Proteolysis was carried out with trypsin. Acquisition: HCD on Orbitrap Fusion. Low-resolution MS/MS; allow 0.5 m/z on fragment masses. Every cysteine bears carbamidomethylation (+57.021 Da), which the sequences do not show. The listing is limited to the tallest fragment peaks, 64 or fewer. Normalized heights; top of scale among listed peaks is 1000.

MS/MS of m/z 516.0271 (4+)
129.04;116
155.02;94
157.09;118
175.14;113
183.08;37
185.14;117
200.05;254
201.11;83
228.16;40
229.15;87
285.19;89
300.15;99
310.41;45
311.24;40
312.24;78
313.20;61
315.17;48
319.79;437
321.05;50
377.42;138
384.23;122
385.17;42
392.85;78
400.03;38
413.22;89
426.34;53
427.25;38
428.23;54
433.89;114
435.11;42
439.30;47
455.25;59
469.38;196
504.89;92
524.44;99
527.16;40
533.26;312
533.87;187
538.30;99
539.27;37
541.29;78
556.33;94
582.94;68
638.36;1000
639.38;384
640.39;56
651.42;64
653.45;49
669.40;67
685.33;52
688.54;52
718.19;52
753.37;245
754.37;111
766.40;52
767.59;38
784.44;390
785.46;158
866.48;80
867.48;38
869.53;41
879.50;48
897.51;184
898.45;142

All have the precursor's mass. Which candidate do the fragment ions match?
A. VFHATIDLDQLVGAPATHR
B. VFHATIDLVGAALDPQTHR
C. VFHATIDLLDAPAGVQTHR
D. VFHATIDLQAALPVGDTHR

B
Matches among the b and y ions: 16 for A, 26 for B, 21 for C and 19 for D.

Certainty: near certain
Peak identities:
- 157.09: y1-H2O or y2^2
- 175.14: y1
- 228.16: b4^2
- 229.15: b2-H2O
- 312.24: y2
- 319.79: y5^2
- 377.42: y6^2
- 384.23: b3
- 385.17: b3 M+1
- 392.85: b7^2
- 413.22: y3
- 433.89: y7^2
- 455.25: b4
- 469.38: y8^2
- 504.89: y9^2
- 524.44: y10-H2O^2
- 533.26: y10^2
- 538.30: b5-H2O
- 539.27: b5-H2O M+1
- 541.29: y4
- 556.33: b5
- 582.94: y11^2
- 638.36: y5
- 651.42: b6-H2O
- 669.40: b6
- 753.37: y6
- 754.37: y6 M+1
- 766.40: b7-H2O
- 784.44: b7
- 785.46: b7 M+1
- 866.48: y7
- 867.48: y7 M+1
- 869.53: a8
- 879.50: b8-H2O
- 897.51: b8